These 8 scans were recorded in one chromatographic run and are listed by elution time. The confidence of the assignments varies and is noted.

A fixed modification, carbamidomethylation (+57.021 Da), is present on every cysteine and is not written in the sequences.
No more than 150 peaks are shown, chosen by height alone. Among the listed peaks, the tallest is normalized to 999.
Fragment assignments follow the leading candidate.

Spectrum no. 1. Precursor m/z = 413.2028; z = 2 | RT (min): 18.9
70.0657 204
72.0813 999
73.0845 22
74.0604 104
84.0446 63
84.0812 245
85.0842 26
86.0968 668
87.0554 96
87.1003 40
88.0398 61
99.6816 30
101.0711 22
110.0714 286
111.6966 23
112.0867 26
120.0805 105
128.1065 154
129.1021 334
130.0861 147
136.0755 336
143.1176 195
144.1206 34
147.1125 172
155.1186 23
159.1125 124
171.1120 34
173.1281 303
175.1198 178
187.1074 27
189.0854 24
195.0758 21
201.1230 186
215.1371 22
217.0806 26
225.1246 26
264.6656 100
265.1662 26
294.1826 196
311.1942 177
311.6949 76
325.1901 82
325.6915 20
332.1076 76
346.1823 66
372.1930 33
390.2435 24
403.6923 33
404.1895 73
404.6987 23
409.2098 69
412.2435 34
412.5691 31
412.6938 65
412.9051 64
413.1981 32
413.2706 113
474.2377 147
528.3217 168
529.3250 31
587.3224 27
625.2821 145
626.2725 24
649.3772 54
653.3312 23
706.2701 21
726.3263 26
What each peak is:
m/z 147.11: y1
m/z 294.18: y2
m/z 409.21: y3
m/z 625.28: y5
m/z 726.33: y6
m/z 201.12: b2
m/z 129.10: y1-H2O
m/z 130.09: y1-NH3
m/z 173.13: a2
m/z 332.11: int. SED
m/z 72.08: imm(V)
m/z 74.06: imm(T)
m/z 84.04: imm(E-H2O)
m/z 84.08: imm(K-NH3)
m/z 88.04: imm(D)
m/z 120.08: imm(F)
m/z 73.08: imm(V)+i
m/z 85.08: imm(K-NH3)+i
Rank 1: VTSEDFK - 0.80

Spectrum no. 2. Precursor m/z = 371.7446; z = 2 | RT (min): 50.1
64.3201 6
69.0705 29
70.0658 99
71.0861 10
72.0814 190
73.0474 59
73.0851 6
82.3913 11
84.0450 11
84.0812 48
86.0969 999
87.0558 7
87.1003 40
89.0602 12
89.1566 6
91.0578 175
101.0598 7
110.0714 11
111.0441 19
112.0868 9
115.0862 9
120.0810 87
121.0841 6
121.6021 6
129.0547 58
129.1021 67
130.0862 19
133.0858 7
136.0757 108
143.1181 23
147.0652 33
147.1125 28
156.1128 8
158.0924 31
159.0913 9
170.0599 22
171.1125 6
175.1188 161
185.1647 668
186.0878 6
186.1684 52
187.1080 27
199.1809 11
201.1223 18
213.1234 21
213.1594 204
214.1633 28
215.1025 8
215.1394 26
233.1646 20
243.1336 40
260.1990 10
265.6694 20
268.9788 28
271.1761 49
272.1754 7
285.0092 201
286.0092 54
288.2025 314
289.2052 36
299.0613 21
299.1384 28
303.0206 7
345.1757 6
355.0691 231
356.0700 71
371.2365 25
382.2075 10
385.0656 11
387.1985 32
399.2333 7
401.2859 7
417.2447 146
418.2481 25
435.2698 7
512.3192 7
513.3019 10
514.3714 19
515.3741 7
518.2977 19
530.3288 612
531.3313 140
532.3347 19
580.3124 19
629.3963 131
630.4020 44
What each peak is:
m/z 147.11: y1
m/z 530.33: y5
m/z 265.67: y5^2
m/z 629.40: y6
m/z 213.16: b2
m/z 129.10: y1-H2O
m/z 130.09: y1-NH3
m/z 513.30: y5-NH3
m/z 185.16: a2
m/z 158.09: int. QG-CO
m/z 186.09: int. QG
m/z 72.08: imm(V)
m/z 84.05: imm(Q-NH3)
m/z 84.08: imm(K-NH3)
m/z 86.10: imm(L/I)
m/z 73.09: imm(V)+i
m/z 87.10: imm(L/I)+i
m/z 186.17: a2+i
m/z 214.16: b2+i
m/z 531.33: y5+i
m/z 532.33: y5+2i
m/z 630.40: y6+i
Rank 1: LVQGVVK - 0.15 or LVGVNIK - 0.05 or LVGVNLK - 0.05

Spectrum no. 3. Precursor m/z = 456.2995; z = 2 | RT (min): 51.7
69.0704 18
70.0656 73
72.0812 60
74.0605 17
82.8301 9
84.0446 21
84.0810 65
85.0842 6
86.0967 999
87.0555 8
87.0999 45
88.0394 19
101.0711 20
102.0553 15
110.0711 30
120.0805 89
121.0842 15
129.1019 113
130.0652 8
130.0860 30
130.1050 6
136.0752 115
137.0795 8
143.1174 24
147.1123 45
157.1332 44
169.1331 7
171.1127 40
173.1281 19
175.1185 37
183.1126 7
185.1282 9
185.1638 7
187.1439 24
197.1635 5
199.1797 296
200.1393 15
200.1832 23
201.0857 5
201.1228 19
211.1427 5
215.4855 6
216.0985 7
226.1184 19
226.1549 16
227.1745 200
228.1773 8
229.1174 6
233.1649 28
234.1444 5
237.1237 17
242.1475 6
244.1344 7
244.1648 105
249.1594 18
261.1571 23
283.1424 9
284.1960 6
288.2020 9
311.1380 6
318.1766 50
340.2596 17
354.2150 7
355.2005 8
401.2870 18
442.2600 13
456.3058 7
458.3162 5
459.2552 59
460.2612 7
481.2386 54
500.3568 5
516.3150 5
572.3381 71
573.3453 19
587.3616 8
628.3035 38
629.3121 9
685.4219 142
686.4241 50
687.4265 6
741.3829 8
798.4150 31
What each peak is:
m/z 147.11: y1
m/z 244.16: y2
m/z 459.26: y4
m/z 572.34: y5
m/z 685.42: y6
m/z 227.17: b2
m/z 340.26: b3
m/z 129.10: y1-H2O
m/z 130.09: y1-NH3
m/z 226.15: y2-H2O
m/z 354.22: y3-H2O
m/z 355.20: y3-NH3
m/z 199.18: a2
m/z 173.13: int. LS-CO
m/z 183.11: int. LS-H2O
m/z 201.12: int. LS
m/z 216.10: int. SQ
m/z 226.12: int. QP
m/z 70.07: imm(P)
m/z 84.04: imm(Q-NH3)
m/z 84.08: imm(K-NH3)
m/z 86.10: imm(L/I)
m/z 101.07: imm(Q)
m/z 85.08: imm(K-NH3)+i
m/z 87.10: imm(L/I)+i
m/z 130.11: y1-H2O+i
m/z 200.18: a2+i
m/z 228.18: b2+i
m/z 460.26: y4+i
m/z 573.35: y5+i
m/z 686.42: y6+i
m/z 687.43: y6+2i
Rank 1: ILLLSQPK - 0.85
Precursor mass error: -0.8 ppm
Intensity explained: 71%
Bonds covered: 5 of 7
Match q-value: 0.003
Probably mixed in: IGLFYGNK, 2+, precursor 456.25. Ions: b2 171.11, y2 261.16, b3 284.20, y3 318.18, y4 481.24, y5 628.30, y7 798.42

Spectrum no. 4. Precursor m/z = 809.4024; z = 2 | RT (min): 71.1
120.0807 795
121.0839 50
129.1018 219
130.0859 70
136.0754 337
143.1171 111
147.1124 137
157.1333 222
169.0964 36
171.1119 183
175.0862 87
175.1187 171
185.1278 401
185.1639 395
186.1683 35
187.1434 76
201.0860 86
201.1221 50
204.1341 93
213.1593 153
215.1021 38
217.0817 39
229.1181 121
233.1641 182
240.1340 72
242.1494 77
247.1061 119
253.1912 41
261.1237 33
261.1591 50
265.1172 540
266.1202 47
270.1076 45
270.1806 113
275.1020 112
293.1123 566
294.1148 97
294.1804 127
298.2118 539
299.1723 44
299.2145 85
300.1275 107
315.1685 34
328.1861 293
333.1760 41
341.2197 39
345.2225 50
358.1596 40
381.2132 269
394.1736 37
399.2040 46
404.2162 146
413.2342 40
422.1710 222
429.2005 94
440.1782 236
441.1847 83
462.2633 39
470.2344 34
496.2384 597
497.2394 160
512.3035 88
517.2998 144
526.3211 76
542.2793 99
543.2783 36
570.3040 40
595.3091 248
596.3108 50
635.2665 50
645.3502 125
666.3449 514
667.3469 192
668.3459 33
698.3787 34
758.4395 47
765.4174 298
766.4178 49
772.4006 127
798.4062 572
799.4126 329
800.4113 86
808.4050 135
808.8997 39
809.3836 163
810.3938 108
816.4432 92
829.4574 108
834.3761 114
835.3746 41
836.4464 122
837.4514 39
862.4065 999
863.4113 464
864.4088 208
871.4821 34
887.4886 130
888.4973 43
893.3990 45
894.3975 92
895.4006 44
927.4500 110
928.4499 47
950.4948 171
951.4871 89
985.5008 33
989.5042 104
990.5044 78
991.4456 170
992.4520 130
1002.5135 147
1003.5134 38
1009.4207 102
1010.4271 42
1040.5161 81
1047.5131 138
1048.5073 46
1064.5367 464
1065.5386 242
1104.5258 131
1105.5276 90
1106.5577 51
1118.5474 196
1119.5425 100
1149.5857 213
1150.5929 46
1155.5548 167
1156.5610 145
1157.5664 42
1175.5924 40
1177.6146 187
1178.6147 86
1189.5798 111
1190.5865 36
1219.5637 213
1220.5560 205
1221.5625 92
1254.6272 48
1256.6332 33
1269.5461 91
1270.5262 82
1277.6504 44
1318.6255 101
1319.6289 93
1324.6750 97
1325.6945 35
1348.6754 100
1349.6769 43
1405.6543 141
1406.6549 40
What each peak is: none
Rank 1: unidentified
Seems to contain ions of: AILVDLEPGTM[+15.9949]DAVR, 2+, precursor 808.42. Ions: y1 175.12, b2 185.13, b3 298.21, y3 345.22, y8 862.41, y9 991.45, y11 1219.56, y12 1318.63

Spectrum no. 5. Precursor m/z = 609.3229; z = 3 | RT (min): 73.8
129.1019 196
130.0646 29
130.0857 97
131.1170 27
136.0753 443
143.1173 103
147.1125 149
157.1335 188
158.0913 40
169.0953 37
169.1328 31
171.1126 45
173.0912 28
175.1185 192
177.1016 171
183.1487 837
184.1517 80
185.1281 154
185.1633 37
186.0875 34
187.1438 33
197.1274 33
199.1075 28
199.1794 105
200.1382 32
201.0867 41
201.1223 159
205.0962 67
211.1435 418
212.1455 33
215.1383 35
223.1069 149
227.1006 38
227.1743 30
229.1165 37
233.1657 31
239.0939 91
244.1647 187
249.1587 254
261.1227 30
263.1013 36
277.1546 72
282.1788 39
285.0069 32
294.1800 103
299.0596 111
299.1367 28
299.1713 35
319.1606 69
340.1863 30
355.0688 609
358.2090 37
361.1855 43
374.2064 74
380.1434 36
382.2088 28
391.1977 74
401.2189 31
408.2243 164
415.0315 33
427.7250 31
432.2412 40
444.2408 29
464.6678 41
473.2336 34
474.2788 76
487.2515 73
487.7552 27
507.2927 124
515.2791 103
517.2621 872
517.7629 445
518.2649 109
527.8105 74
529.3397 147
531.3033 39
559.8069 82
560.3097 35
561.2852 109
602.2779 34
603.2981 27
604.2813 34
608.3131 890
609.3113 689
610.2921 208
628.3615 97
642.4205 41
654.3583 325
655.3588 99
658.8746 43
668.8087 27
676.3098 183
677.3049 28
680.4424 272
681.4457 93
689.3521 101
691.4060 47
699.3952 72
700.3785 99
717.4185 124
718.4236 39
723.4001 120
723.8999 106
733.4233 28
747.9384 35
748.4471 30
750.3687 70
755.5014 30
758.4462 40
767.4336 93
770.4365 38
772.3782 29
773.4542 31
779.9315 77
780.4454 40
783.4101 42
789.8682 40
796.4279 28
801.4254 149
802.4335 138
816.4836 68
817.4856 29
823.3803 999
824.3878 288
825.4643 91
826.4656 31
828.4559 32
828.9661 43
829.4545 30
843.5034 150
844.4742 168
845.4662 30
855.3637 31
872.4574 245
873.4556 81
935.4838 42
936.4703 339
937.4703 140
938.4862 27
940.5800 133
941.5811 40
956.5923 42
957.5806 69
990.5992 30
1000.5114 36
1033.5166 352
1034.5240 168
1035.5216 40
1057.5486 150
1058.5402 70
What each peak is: none
Rank 1: none found

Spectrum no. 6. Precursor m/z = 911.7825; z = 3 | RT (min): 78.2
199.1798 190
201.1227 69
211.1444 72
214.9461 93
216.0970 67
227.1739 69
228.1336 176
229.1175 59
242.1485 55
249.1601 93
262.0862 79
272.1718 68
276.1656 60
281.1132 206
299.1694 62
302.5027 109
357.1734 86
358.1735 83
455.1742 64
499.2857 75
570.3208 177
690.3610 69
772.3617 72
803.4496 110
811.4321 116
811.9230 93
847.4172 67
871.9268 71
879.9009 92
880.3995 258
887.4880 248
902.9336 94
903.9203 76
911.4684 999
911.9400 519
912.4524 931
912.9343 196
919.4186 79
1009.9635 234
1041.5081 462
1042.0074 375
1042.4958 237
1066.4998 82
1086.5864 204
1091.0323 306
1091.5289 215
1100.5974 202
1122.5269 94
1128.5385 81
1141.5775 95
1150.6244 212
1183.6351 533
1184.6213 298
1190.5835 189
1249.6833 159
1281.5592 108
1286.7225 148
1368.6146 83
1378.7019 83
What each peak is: none
Rank 1: no peptide assigned

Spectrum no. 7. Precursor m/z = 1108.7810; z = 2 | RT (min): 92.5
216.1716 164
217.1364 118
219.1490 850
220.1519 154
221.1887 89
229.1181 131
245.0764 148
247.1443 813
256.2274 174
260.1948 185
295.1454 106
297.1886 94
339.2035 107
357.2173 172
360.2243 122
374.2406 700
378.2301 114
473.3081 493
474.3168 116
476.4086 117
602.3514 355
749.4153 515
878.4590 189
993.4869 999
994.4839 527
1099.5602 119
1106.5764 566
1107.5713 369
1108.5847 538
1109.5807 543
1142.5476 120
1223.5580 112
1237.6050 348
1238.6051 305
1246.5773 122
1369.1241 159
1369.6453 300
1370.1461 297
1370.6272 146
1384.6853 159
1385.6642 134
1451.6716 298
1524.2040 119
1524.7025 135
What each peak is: none
Rank 1: no peptide assigned

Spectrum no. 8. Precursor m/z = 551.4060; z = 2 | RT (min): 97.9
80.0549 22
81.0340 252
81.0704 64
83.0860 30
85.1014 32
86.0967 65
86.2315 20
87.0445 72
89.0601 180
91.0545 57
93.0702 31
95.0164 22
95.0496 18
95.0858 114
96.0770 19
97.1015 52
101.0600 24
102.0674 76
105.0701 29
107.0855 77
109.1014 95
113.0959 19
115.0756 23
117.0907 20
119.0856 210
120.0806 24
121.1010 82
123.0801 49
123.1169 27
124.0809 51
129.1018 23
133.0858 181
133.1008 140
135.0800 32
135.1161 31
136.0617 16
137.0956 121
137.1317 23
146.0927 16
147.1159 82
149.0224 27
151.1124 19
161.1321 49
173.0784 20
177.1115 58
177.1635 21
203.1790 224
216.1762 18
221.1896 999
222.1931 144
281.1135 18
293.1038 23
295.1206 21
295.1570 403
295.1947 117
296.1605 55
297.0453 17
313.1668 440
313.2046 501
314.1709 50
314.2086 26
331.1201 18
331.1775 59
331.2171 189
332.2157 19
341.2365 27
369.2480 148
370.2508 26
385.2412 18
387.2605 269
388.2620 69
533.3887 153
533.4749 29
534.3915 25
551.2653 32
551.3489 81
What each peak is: none
Rank 1: no reliable match

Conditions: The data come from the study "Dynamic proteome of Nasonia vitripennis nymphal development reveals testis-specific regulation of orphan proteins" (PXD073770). Sample origin: Nasonia vitripennis. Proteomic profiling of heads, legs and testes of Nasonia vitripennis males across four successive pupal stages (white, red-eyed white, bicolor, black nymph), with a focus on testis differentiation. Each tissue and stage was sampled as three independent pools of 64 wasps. Protease used: trypsin. The experiment used Q Exactive HF as its mass spectrometer.